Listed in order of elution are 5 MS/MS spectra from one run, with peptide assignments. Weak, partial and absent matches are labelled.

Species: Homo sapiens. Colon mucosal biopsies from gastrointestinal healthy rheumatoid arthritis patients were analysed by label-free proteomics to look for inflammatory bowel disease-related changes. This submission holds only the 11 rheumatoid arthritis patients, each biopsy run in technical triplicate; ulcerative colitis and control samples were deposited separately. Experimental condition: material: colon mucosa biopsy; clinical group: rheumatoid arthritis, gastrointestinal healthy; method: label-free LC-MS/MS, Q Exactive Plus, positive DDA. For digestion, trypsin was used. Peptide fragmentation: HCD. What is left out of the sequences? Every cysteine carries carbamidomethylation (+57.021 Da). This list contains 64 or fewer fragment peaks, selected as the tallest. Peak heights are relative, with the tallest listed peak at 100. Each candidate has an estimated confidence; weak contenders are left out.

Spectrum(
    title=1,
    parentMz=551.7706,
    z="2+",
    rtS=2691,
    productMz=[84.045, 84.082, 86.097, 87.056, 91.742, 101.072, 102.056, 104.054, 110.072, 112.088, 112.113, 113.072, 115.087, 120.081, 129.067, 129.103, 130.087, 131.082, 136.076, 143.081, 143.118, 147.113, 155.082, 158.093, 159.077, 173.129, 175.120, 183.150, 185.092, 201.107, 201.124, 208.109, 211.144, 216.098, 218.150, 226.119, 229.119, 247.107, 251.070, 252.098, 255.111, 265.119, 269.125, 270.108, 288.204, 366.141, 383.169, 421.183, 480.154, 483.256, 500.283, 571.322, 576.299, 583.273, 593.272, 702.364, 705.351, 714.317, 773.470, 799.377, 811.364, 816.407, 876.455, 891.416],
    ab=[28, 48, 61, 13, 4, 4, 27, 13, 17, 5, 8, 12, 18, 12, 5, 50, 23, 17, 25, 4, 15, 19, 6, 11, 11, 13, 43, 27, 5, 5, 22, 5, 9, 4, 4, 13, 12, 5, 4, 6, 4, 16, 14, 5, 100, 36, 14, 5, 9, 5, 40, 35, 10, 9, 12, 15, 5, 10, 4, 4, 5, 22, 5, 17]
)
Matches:
#1 ER(cit)NMAPDLR 98%
PTMs: citrullination on R2; Formula: C44H75N15O16S; Protein: Alpha-adducin (ADD1, P35611); Protein positions: 38-46; Residues whose order the peaks leave open: E1-R2, P6-D7
Peak annotations:
ion	m/z
y1	175.120
y2	288.204
y4	500.283
y5	571.322
y6	702.364
y7	816.407
y1-NH3	158.093
y4-NH3	483.256
y7-NH3	799.377
b2-H2O	269.125
b2-NH3	270.108
b3-H2O	383.169
a1	102.056
Imm-E-H2O	84.045
Imm-L/I	86.097
Imm-N	87.056
Imm-M	104.054
Imm-R-NH3	112.088

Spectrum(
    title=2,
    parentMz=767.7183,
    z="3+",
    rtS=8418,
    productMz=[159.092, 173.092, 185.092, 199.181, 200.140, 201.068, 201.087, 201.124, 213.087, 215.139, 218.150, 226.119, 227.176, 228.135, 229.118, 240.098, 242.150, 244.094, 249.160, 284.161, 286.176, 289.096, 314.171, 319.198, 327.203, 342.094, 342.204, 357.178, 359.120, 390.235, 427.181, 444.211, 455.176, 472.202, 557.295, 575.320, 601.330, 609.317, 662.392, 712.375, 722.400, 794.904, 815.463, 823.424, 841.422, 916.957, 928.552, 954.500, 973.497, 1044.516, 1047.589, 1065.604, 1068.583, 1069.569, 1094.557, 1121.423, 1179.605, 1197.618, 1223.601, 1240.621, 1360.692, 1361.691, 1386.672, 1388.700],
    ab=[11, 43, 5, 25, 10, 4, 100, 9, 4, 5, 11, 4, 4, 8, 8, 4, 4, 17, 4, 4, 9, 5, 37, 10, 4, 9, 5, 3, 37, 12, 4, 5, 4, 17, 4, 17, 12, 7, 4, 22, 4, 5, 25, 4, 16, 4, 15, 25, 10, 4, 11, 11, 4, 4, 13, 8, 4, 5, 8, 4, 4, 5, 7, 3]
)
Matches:
#1 AEIIDQDLYER(cit)LEHGQATAK 95%
PTMs: citrullination on R11; Formula: C99H157N27O36; Protein: Epiplakin (EPPK1, P58107); Protein positions: 575-594; Residues whose order the peaks leave open: A1-E2, I4-Y9, E10-R11, G15-Q16, A19-K20
Peak annotations:
ion	m/z
y2	218.150
y3	319.198
y4	390.235
y6	575.320
y7	712.375
y8	841.422
y9	954.500
y11	1240.621
b2	201.087
b3	314.171
y2-H2O	200.140
y2-NH3	201.124
y10-NH3	1094.557
y11-NH3	1223.601
y12-NH3	1386.672
a2	173.092
a3	286.176
int II-CO	199.181
int II	227.176
int ID	229.118
int DQ	244.094
int IID	342.204
int IDQ	357.178
int DQD	359.120
int IDQD	472.202

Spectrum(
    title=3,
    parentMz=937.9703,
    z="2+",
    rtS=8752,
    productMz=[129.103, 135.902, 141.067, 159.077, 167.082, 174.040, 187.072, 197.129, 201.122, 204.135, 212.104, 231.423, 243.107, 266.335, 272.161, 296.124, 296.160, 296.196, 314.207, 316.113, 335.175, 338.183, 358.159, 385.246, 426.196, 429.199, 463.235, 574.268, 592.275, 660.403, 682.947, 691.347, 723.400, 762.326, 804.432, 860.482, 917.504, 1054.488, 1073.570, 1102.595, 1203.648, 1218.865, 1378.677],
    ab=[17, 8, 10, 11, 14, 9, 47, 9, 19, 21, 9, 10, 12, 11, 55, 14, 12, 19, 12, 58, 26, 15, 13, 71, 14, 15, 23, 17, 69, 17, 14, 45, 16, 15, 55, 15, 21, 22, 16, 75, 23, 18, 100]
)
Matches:
#1 ADELNQTGQILVEQMGK at M+1 80%
#2 ADELN(deam)QTGQILVEQMGK 10%
#3 another sequence or form 10%
Protein: Utrophin (UTRN, P46939); Protein positions: 745-761
Peak annotations for the leading candidate:
ion	m/z
y2	204.135
y3	335.175
y4	463.235
y5	592.275
y6	691.347
y7	804.432
y10	1102.595
y11	1203.648
b2	187.072
b3	316.113
b4	429.199
y1-H2O	129.103
y5-H2O	574.268
a2	159.077
int NQ	243.107
int DEL	358.159

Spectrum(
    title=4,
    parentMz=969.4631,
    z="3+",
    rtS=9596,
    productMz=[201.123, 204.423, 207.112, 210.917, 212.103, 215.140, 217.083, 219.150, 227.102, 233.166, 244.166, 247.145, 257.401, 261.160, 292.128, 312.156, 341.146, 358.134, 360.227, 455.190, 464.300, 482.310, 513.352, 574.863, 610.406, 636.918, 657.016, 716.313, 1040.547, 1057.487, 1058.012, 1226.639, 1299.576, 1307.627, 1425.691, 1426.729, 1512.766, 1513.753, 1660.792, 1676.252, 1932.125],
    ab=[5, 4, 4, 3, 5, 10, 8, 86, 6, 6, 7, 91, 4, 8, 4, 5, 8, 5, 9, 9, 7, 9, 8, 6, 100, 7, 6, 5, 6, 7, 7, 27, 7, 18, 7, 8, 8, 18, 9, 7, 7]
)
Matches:
#1 VFLTDTDPNENFSAQGEDEWPPLRK at M+1 85%
#2 another sequence or form 15%
PTMs: none; Formula: C129H189N33O44; Protein: LLGL scribble cell polarity complex component 2 (LLGL2, Q6P1M3); Protein positions: 468-492; Residues whose order the peaks leave open: V1-F2, T4-D7, P8-F12, A14-Q15, G16-E17, D18-W20, P22-K25
Peak annotations:
ion	m/z
y4	513.352
y5	610.406
y8	1040.547
y10	1226.639
y12	1425.691
y13	1512.766
y18++	1057.487
b2	247.145
b3	360.227
a2	219.150
int PN	212.103
int LT	215.140
int TD	217.083
int FL-CO	233.166
int FL	261.160
int PNE	341.146
int NEN	358.134
int PNEN	455.190
int PPLR	464.300

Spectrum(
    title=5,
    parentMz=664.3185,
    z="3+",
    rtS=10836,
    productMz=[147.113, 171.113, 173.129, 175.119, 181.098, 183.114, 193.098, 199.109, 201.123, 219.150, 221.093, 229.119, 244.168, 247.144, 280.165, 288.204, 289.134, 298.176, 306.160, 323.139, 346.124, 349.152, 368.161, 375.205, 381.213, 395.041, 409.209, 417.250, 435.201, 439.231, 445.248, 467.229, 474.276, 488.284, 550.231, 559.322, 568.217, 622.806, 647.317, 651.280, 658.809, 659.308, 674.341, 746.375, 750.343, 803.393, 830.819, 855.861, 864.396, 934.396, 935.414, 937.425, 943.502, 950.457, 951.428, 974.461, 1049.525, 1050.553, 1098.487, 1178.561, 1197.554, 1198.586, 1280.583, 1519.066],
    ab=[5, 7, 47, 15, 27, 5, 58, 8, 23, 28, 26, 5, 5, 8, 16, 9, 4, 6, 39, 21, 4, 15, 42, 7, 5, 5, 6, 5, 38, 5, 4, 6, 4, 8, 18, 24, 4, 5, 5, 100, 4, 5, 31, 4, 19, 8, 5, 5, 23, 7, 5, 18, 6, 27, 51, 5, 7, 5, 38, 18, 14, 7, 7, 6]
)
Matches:
#1 GYFVQPTVFSNVTDEMR at M+1 90%
PTMs: none; Formula: C89H132N22O28S; Protein: Aldehyde dehydrogenase 1A1 (ALDH1A1, P00352); Protein positions: 379-395; Residues whose order the peaks leave open: G1-Y2, Q5-T7
Peak annotations:
ion	m/z
y1	175.119
y2	306.160
y3	435.201
y4	550.231
y5	651.280
y6	750.343
y7	864.396
y8	951.428
y9	1098.487
y10	1197.554
b2	221.093
b3	368.161
b4	467.229
y2-NH3	289.134
y8-NH3	934.396
y11-H2O	1280.583
y14-NH3++	803.393
b6-H2O	674.341
a2	193.098
int PT-CO	171.113
int TV-CO	173.129
int PT-H2O	181.098
int TV-H2O	183.114
int PT	199.109
int TV	201.123
int FV-CO	219.150
int FV	247.144
int PTV-H2O	280.165
int PTV	298.176
int TDE	346.124
int FSN	349.152
int FVQ	375.205
int PTVF	445.248